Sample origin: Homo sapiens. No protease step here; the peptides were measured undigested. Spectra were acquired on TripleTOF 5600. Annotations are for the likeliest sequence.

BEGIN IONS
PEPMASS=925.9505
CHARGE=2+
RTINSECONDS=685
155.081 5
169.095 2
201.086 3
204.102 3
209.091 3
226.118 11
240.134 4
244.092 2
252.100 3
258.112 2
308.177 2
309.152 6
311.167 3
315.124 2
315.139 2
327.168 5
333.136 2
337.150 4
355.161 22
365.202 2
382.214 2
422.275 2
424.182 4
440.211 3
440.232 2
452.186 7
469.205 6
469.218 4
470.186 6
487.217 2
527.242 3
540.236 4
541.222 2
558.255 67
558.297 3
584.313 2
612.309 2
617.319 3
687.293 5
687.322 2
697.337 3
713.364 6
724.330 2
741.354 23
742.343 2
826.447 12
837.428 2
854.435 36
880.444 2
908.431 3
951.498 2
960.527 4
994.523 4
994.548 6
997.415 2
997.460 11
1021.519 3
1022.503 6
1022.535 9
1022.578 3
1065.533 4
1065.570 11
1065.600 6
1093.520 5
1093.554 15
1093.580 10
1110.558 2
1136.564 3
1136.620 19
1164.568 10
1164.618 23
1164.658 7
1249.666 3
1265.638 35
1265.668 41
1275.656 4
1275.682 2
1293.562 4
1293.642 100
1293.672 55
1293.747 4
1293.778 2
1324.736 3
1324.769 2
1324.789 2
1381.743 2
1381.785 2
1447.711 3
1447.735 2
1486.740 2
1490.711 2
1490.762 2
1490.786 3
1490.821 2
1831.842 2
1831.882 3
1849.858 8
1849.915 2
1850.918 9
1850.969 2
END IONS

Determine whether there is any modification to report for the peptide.
No.

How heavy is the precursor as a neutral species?
Taking the proton mass 1.00728 off the m/z and then multiplying by 2 gives 1849.886 Da.

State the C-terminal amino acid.
A (alanine).

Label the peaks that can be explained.
m/z 333.136: y3 +ENA
m/z 558.255: y6 +PGA
m/z 687.293: y7 +E
m/z 997.460: y11
m/z 1110.558: y12 +L
m/z 155.081: b2 +GP
m/z 226.118: b3 +A
m/z 382.214: b4 +R
m/z 612.309: b6 +ET
m/z 741.354: b7 +E
m/z 854.435: b8 +L
m/z 951.498: b9 +P
m/z 1022.535: b10 +A
m/z 1093.554: b11 +A
m/z 1164.618: b12 +A
m/z 1293.642: b13 +E
m/z 1447.711: b15 +PG
m/z 315.124: y3-H2O
m/z 540.236: y6-H2O
m/z 541.222: y6-NH3
m/z 1093.520: y12-NH3
m/z 724.330: b7-NH3
m/z 1275.656: b13-H2O
m/z 584.313: a6
m/z 1065.570: a11
m/z 1265.638: a13
m/z 169.095: int PA
m/z 201.086: int AE
m/z 240.134: int PAA
m/z 244.092: int EN
m/z 355.161: int AEPG
m/z 440.211: int PAAAE
m/z 469.205: int PGAEN

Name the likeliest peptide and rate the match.
GPARETELPAAAEPGAENA (prob. 99%)

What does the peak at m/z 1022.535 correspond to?
Ion b10 is the peak at m/z 1022.535: the first 10 residues (GPARETELPA), charge 1+.

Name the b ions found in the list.
b2, b3, b4, b6, b7, b8, b9, b10, b11, b12, b13 and b15.

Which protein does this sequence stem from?
Receptor-type tyrosine-protein phosphatase S (PTPRS, Q13332), residues 976 to 994.

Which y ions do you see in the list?
y3, y6, y7, y11 and y12.